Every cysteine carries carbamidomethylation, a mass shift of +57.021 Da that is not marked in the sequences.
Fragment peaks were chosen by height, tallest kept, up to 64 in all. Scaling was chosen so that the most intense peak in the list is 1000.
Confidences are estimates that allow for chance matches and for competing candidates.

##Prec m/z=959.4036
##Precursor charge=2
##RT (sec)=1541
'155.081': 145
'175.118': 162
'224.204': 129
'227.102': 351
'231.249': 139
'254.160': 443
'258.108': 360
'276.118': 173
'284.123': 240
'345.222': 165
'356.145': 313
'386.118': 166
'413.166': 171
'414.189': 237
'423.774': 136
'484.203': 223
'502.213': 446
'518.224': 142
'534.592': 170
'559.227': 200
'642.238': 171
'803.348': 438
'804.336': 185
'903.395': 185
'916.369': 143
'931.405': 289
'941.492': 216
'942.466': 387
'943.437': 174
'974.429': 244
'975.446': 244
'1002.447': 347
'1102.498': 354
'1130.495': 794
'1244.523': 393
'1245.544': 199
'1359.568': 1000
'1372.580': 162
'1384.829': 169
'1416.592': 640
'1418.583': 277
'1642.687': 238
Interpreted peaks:
  276.118 y2 +EQ
  502.213 y4 +PE
  916.369 y9
  254.160 b2 +RP
  414.189 b3 +C
  803.348 b6 +PYE
  931.405 b7 +Q
  1002.447 b8 +A
  1130.495 b9 +Q
  1359.568 b12 +GGD
  1416.592 b13 +G
  1642.687 b15 +PE
  258.108 y2-H2O
  484.203 y4-H2O
  155.081 internal GP
  227.102 internal PE
  284.123 internal GPE
  356.145 internal PEE
  413.166 internal GPEE
  518.224 internal PYEQ
Peptide call: RPCPYEQAQGGDGPEEQ - high
Mods: only the fixed ones
Share of listed intensity explained: 61%
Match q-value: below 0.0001
Protein's organism: Homo sapiens

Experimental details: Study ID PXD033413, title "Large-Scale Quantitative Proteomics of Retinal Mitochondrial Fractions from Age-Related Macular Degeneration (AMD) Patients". Species sampled: Homo sapiens. Digestion: trypsin. The mass spectrometer used for acquisition was Orbitrap Fusion Lumos.